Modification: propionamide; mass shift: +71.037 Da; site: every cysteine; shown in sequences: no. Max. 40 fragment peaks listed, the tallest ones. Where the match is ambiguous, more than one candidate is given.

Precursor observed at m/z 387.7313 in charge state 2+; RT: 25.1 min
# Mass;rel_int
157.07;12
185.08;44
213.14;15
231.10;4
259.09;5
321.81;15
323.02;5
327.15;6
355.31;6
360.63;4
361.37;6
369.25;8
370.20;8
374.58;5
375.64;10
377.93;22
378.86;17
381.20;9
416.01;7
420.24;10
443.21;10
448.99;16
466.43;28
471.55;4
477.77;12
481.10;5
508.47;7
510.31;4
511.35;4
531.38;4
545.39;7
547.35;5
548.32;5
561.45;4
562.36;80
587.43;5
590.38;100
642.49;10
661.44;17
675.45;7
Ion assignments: 157.07 a2, 185.08 b2, 355.31 b4, 420.24 y4, 590.38 y6, 661.44 y7
Ranked matches:
1. LAGIMAAK (confidence 85%)
PTMs: none | Monoisotopic mass: 773.4469 Da | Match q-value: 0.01 | Precursor neutral mass: 773.448 Da

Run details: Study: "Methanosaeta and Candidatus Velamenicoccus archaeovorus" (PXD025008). Recorded for this sample: run type: fraction series; organism: Methanosaeta and Candidatus Velamenicoccus archaeovorus (enrichment culture); material: cells; medium: methanogenic medium with limonene as carbon source; extract: 10 000 S pellet (10kS cells); fraction: gel slice 10. Cleaved with trypsin. Instrument used: LTQ Orbitrap Velos. Fragmentation used: CID. Expect fragment mass errors of up to 0.5 m/z.